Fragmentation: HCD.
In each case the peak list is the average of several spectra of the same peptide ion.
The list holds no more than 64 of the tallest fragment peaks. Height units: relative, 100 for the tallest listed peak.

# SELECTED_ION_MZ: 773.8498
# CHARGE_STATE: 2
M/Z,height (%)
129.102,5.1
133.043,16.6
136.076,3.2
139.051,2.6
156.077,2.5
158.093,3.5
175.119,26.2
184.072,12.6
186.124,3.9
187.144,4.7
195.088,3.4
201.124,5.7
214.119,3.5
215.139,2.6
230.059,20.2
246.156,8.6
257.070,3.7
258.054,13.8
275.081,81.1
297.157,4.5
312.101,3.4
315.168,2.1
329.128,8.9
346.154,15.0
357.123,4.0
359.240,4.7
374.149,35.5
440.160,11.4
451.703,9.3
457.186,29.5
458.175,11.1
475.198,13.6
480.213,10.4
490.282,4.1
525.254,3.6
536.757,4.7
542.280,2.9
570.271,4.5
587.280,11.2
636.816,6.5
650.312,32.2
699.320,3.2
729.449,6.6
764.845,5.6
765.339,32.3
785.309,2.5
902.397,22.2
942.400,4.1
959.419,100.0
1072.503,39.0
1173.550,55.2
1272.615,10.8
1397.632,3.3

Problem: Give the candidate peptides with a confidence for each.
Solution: C(+57.02)NVTIGHDC(+57.02)MIAR (confidence 99%)

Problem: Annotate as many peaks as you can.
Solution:
a1: 133.043
y1-NH3: 158.093
y1: 175.119
internal-NV-CO: 186.124
internal-TI-CO: 187.144
internal-GH: 195.088
internal-VT: 201.124
internal-NV: 214.119
internal-TI: 215.139
y2: 246.156
b2-H2O: 257.070
b2-NH3: 258.054
b2: 275.081
internal-NVT-H2O: 297.157
internal-NVT: 315.168
a3: 346.154
b3-NH3: 357.123
y3: 359.240
b3: 374.149
y7^2: 451.703
b4-H2O: 457.186
b4-NH3: 458.175
b4: 475.198
y8^2: 480.213
y4: 490.282
y9^2: 536.757
b5-H2O: 570.271
y10^2: 587.280
y11^2: 636.816
y5: 650.312
precursor-H2O^2: 764.845
y6: 765.339
y7: 902.397
y8-NH3: 942.400
y8: 959.419
y9: 1072.503
y10: 1173.550
y11: 1272.615

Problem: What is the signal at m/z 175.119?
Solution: m/z 175.119 = y1; the last residue (R), charge 1+.